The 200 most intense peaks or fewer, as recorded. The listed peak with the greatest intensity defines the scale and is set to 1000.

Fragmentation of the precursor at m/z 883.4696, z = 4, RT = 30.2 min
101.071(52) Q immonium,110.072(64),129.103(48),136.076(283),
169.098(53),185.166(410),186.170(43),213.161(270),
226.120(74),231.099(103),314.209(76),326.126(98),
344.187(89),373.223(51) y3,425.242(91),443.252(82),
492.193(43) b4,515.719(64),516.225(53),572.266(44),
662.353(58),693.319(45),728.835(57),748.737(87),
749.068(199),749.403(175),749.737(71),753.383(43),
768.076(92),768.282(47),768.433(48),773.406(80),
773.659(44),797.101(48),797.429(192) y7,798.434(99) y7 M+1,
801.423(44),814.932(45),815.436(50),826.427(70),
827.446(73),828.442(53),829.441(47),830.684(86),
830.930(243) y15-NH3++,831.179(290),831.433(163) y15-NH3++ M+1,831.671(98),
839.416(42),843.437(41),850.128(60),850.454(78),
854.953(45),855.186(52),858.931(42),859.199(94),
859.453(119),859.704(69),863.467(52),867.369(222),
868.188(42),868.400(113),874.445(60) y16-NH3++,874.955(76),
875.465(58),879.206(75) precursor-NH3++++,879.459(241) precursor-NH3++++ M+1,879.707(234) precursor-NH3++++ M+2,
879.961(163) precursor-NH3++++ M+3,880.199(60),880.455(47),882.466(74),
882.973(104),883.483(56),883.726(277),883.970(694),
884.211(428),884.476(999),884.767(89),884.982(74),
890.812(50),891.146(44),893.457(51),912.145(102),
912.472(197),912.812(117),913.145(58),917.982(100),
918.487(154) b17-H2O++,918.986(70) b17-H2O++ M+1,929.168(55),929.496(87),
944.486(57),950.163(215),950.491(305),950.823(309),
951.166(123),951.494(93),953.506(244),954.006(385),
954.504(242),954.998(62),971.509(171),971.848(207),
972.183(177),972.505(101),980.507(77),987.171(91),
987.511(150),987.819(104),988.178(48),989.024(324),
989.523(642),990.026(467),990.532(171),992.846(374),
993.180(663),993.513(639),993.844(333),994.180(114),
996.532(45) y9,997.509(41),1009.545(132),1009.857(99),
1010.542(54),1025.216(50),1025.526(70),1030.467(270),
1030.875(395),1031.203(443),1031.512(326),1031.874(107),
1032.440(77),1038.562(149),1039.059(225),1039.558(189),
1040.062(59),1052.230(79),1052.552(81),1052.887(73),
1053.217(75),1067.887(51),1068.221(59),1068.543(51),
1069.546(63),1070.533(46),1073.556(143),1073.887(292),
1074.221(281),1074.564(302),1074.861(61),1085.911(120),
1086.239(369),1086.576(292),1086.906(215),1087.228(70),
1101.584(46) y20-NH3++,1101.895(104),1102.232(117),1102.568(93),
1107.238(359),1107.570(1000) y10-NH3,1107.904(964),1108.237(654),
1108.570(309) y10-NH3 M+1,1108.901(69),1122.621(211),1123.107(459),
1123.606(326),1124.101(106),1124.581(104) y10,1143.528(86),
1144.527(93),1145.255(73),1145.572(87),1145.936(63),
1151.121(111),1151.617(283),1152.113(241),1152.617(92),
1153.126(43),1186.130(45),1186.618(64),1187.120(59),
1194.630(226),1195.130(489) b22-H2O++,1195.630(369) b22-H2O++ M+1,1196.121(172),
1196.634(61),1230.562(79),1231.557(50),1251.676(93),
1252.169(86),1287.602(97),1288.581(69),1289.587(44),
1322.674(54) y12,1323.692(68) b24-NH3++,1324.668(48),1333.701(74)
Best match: NMVM[Oxidation]ILAAVKPQVQQVSQVQPTQQAPQAQPTR
Chance of being right: 30%
Other contenders: NM[Oxidation]VMILAAVKPQVQQVSQVQPTQQAPQAQPTR 15%
The peaks do not settle the modification site.

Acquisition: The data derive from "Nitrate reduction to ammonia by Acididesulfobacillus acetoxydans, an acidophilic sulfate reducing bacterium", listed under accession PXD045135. Organism: Acididesulfobacillus acetoxydans. The sample: strain: DSM 29876; material: cells; medium: anoxic basal medium with glycerol and yeast extract; time: mid-exponential phase; treatment: sulfate as electron acceptor (20 mM sulfate). Protein digestion was performed with trypsin. Fragmentation: HCD; instrument: Orbitrap Exploris 480.